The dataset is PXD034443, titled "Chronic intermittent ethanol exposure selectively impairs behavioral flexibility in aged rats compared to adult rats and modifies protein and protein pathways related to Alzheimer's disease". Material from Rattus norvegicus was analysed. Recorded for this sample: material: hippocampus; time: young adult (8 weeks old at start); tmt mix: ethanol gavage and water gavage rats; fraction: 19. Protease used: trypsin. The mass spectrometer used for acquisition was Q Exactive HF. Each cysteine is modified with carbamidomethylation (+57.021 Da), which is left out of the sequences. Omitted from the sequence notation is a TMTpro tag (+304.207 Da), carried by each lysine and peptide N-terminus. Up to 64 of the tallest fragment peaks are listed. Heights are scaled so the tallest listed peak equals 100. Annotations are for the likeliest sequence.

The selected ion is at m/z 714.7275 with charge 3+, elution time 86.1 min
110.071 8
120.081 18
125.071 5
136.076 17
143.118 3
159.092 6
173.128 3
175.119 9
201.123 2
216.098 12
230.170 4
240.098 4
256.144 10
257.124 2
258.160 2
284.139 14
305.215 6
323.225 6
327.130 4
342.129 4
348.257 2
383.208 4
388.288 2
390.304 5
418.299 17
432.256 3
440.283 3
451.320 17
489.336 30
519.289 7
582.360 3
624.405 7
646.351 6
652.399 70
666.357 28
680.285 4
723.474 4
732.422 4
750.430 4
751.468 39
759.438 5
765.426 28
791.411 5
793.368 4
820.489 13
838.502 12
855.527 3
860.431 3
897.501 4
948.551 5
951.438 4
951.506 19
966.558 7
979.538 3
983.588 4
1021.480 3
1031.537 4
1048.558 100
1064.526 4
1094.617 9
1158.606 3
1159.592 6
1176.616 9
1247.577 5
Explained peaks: y1+ +R at 175.119, y4+ +GTV at 432.256, y5+ +S at 519.289, y6+ +F at 666.357, y7+ +V at 765.426, y8+ +W at 951.506, y9+ +P at 1048.558, y10+ +Q at 1176.616, b1+ +I at 418.299, b2+ +A at 489.336, b3+ +Y at 652.399, b4+ +V at 751.468, b5+ +S at 838.502, b6+ +Q at 966.558, b7+ +Q at 1094.617, y9-NH3+ at 1031.537, y10-H2O+ at 1158.606, y10-NH3+ at 1159.592, b5-H2O+ at 820.489, b6-H2O+ at 948.551, a1+ at 390.304, a3+ at 624.405, a4+ at 723.474, TV-CO internal at 173.128, TV internal at 201.123, SQ internal at 216.098, PW-CO internal at 256.144, QQ internal at 257.124, PW internal at 284.139, PWV internal at 383.208, immonium F at 120.081, immonium Y at 136.076, immonium W at 159.092, tag ion at 305.215
First choice: IAYVSQQPWVFSGTVR, near certain
Mods: only the fixed ones | Chemical formula: C94[13C]7H153N23[15N]2O26 | Precursor error: +0.6 ppm | Bonds covered: 13 of 15 | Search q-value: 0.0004 | Organism: Rattus norvegicus